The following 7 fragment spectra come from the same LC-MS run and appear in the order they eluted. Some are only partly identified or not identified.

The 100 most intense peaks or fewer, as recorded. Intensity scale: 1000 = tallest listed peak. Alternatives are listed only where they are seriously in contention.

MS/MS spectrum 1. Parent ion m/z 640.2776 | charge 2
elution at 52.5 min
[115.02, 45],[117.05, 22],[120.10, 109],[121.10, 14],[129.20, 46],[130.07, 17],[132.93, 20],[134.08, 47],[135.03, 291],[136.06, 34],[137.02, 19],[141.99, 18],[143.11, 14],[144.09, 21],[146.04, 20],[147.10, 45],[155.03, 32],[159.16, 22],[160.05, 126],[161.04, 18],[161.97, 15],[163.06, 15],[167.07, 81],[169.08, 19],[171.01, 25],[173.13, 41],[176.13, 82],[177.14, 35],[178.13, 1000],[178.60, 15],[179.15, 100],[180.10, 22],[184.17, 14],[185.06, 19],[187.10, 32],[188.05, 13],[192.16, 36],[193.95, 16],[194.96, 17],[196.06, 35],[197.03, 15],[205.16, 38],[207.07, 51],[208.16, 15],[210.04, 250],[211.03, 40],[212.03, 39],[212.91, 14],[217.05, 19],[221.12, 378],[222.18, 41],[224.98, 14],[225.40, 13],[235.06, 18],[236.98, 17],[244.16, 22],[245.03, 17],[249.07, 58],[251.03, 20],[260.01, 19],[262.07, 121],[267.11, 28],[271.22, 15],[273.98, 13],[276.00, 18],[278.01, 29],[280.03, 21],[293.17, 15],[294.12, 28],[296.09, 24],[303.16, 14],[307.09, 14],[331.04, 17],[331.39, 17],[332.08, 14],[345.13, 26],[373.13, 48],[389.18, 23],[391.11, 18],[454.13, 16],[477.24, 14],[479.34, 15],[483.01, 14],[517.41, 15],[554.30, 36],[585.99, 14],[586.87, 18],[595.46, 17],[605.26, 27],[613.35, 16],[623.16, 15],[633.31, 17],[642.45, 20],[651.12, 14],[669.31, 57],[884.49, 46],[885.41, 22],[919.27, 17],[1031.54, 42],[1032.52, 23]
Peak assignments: 147.10 (y1); 262.07 (y2); 554.30 (y4); 669.31 (y5); 884.49 (y7); 1031.54 (y8); 249.07 (b2); 129.20 (y1-H2O); 244.16 (y2-H2O); 373.13 (y3-H2O); 221.12 (a2); 120.10 (immonium F); 885.41 (y7+i); 1032.52 (y8+i)
Candidate peptides:
1) TFFSQDYEDK: high
Modifications: none; Formula: C58H78N12O21; Precursor mass error: +0.2 ppm; Measured neutral mass: 1278.541 Da

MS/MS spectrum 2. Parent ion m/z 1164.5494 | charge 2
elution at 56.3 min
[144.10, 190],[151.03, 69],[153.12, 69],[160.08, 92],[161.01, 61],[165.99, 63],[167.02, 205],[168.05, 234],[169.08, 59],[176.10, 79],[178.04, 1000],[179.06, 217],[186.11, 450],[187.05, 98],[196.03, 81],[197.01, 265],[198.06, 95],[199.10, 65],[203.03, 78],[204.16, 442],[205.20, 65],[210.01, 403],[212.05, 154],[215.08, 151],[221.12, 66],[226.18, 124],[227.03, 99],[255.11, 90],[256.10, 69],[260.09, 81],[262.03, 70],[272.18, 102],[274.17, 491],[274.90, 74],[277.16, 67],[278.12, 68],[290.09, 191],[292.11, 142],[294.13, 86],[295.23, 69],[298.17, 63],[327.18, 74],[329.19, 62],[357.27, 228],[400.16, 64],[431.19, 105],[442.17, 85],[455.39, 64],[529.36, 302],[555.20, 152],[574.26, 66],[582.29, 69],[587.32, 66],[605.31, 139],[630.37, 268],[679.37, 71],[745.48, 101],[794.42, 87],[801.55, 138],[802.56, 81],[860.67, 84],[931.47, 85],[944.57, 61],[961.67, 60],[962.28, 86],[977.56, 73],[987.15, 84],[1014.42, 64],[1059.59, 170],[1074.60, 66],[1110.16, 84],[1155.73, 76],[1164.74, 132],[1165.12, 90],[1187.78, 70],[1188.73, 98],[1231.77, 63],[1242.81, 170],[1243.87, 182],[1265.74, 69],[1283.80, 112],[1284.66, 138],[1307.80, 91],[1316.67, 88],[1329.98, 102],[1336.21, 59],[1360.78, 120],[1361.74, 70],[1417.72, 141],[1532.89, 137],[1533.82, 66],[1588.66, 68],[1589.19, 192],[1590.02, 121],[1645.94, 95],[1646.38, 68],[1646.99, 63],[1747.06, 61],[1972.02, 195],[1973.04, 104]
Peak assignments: 272.18 (y2); 529.36 (y4); 630.37 (y5); 745.48 (y6); 931.47 (y7); 1059.59 (y8); 1316.67 (y10); 1417.72 (y11); 1645.94 (y13); 1972.02 (y16); 357.27 (b3); 582.29 (b5); 977.56 (y16-H2O²⁺); 329.19 (a3); 1155.73 (p-H2O²⁺); 1973.04 (y16+i)
Candidate peptides:
1) KLDPQTLDTEQQWDTPC(cam)PR: fairly high
Modifications: carbamidomethylation on C17; Formula: C99H154N28O35S; Precursor mass error: -0.4 ppm; Measured neutral mass: 2327.084 Da

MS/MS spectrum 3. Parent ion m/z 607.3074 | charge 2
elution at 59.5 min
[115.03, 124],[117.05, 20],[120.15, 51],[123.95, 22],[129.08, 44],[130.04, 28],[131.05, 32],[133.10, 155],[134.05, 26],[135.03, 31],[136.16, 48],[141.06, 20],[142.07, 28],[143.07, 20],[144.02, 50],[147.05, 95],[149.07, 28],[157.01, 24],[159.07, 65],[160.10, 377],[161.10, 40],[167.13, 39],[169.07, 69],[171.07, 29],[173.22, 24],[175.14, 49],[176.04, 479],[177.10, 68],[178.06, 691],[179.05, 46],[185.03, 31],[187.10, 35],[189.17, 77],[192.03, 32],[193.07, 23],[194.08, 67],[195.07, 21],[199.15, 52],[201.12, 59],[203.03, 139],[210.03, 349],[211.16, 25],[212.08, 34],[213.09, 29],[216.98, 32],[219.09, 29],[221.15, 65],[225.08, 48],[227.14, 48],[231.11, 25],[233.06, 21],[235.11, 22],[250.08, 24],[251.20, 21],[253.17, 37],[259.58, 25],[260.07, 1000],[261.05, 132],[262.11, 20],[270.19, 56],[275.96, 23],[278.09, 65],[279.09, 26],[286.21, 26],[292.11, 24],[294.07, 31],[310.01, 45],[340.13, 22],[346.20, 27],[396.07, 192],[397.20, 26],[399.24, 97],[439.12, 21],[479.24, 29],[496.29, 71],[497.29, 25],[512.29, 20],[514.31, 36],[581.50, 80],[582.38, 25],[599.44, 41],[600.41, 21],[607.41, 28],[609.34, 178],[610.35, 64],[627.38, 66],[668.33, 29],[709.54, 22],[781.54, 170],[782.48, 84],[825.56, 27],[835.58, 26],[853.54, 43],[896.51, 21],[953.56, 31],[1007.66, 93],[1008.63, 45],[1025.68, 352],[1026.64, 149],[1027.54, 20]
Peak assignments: 189.17 (y2); 514.31 (b4); 627.38 (b5); 853.54 (b7); 1025.68 (b9); 286.21 (y3-H2O); 227.14 (b2-H2O); 340.13 (b3-H2O); 496.29 (b4-H2O); 609.34 (b5-H2O); 1007.66 (b9-H2O); 1026.64 (b9+i)
Candidate peptides:
1) EDLRLPEGDLG: medium
Measured neutral mass: 1212.600 Da

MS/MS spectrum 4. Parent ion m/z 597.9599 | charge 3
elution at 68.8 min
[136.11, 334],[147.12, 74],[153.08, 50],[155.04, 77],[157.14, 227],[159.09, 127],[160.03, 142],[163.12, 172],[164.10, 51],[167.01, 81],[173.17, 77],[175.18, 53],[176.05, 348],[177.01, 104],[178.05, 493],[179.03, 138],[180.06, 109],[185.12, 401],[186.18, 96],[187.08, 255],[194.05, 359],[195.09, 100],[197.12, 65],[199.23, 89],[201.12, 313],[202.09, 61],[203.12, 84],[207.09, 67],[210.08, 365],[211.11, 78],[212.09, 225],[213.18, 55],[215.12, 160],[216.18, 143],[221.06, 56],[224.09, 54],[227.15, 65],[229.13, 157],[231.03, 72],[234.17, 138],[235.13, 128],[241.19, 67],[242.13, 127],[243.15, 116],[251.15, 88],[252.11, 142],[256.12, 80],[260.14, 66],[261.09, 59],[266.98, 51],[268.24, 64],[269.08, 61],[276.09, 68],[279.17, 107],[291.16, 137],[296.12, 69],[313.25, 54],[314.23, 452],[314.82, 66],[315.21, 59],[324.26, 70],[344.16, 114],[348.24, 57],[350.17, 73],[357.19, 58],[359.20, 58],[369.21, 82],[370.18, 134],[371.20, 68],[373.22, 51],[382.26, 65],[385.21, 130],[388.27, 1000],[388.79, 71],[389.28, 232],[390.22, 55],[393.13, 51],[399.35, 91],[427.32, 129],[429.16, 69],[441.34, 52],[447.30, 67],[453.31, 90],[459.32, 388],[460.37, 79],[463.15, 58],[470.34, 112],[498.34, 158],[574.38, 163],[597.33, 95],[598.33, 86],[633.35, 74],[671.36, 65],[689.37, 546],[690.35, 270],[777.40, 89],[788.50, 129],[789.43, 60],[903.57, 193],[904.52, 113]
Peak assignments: 147.12 (y1); 234.17 (y2); 291.16 (y3); 388.27 (y4); 459.32 (y5); 574.38 (y6); 689.37 (y7); 788.50 (y8); 903.57 (y9); 185.12 (b2); 314.23 (b3); 427.32 (b4); 498.34 (b5); 441.34 (y5-H2O); 671.36 (y7-H2O); 157.14 (a2); 399.35 (a4); 470.34 (a5); 136.11 (immonium Y); 460.37 (y5+i); 690.35 (y7+i); 789.43 (y8+i); 904.52 (y9+i)
Candidate peptides:
1) LAELAYDLDVDDAPGSK: high
Modifications: none; Formula: C78H122N18O30; Precursor mass error: +0.2 ppm; Measured neutral mass: 1790.858 Da

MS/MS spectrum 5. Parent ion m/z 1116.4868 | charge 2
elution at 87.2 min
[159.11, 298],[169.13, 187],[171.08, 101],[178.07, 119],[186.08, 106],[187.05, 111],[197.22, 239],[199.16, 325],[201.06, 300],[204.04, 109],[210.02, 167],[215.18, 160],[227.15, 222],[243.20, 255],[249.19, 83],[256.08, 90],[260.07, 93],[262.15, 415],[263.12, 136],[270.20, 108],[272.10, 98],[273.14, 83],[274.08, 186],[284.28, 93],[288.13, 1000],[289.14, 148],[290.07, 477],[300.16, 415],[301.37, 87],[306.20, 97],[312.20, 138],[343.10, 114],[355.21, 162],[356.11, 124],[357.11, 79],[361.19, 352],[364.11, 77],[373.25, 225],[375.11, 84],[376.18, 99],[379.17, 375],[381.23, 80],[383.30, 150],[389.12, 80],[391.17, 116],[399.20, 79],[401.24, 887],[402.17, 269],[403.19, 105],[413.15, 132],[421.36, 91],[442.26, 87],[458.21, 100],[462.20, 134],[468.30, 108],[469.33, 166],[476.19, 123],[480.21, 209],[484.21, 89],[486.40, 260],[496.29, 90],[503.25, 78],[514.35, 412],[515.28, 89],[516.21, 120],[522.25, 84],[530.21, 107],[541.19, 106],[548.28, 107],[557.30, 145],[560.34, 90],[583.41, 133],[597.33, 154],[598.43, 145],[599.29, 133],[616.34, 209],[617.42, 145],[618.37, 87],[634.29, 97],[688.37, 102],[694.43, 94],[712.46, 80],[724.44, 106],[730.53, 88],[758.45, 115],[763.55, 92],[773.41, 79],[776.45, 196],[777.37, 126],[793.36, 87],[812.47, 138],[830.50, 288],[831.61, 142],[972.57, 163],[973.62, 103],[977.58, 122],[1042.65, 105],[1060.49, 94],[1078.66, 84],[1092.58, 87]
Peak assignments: 379.17 (y3); 480.21 (y4); 159.11 (b2); 288.13 (b3); 401.24 (b4); 514.35 (b5); 776.45 (b7); 972.57 (b9); 361.19 (y3-H2O); 462.20 (y4-H2O); 270.20 (b3-H2O); 383.30 (b4-H2O); 496.29 (b5-H2O); 758.45 (b7-H2O); 260.07 (a3); 373.25 (a4); 402.17 (b4+i); 515.28 (b5+i); 777.37 (b7+i); 973.62 (b9+i)
Candidate peptides:
1) TGELIFDPVSASDTGDFTC(cam)EA: fairly high
Modifications: carbamidomethylation on C19; Formula: C95H142N22O38S; Precursor mass error: +0.6 ppm; Measured neutral mass: 2230.959 Da

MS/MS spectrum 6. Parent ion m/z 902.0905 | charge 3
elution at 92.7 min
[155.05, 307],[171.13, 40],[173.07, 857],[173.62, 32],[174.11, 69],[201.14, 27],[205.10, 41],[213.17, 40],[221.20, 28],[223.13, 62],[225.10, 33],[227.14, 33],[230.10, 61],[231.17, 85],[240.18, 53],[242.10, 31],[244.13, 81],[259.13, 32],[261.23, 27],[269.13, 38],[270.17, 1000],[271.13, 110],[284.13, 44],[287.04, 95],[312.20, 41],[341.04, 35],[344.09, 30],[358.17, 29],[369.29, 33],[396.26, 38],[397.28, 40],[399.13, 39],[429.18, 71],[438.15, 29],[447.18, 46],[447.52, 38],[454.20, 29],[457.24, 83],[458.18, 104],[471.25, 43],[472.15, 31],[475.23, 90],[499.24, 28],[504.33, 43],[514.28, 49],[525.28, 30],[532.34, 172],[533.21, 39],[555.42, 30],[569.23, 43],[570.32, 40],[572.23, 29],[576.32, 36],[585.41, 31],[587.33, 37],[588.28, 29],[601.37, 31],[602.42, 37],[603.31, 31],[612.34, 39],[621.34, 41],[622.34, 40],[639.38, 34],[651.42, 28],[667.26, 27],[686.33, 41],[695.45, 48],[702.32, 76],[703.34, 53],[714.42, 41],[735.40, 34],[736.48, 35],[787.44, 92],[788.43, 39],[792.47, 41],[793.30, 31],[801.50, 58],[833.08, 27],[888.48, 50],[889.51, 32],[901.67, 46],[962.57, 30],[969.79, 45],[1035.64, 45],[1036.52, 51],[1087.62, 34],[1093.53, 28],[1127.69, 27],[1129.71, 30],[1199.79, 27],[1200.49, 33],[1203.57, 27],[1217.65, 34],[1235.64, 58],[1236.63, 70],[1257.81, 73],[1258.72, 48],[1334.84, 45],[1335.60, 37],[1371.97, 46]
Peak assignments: 287.04 (y2); 344.09 (y3); 458.18 (y4); 587.33 (y5); 702.32 (y6); 801.50 (y7); 888.48 (y8); 1235.64 (y11); 244.13 (b2); 787.44 (b7); 1257.81 (b11); 270.17 (y2-NH3); 788.43 (b7+i); 889.51 (y8+i); 1258.72 (b11+i)
Candidate peptides:
1) KDPEGLFLQDNIVAEFSVDENGHM: high
Modifications: none; Formula: C118H178N30O41S; Precursor mass error: +0.4 ppm; Measured neutral mass: 2703.250 Da

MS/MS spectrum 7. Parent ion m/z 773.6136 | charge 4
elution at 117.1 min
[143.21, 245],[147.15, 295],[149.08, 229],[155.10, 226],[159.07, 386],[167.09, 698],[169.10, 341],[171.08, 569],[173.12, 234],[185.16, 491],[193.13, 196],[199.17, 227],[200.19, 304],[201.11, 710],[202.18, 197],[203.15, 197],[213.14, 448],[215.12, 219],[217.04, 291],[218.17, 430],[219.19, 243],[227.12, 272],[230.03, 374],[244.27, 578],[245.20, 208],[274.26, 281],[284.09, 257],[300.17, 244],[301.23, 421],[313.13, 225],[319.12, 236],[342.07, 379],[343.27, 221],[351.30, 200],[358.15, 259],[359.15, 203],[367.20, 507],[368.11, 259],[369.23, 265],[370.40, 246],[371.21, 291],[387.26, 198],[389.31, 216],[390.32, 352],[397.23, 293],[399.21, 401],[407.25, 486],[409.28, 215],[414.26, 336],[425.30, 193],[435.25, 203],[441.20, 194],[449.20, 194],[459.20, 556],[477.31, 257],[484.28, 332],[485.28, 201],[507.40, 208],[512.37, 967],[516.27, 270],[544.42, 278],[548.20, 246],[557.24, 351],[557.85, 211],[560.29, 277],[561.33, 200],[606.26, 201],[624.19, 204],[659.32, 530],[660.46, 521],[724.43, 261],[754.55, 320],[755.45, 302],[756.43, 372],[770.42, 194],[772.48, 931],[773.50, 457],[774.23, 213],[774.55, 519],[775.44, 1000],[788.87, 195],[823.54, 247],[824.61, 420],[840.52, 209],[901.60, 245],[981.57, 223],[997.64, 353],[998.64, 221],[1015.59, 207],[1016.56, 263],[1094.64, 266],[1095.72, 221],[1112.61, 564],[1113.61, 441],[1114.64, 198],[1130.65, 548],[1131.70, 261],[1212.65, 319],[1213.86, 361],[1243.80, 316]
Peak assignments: 147.15 (y1); 218.17 (y2); 319.12 (y3); 390.32 (y4); 477.31 (y5); 840.52 (y15²⁺); 213.14 (b2); 399.21 (b4); 512.37 (b5); 659.32 (b6); 1015.59 (b9); 200.19 (y2-H2O); 185.16 (a2)
Candidate peptides:
1) DPEGLFLQDNIVAEFSVDENGH(cam)MSATAK: very low
2) DPEGLFLQDNIVAEFSVDENGHM(cam)SATAK: very low
3) DPEGLFLQDNIVAE(cam)FSVDENGHMSATAK: very low
4) DPEGLFLQDNIVAEFSVDE(cam)NGHMSATAK: very low
The site of the modification is ambiguous.
Measured neutral mass: 3090.425 Da

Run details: Digestion enzyme: trypsin. Fragmented by HCD. Low-resolution MS/MS; allow 0.5 m/z on fragment masses.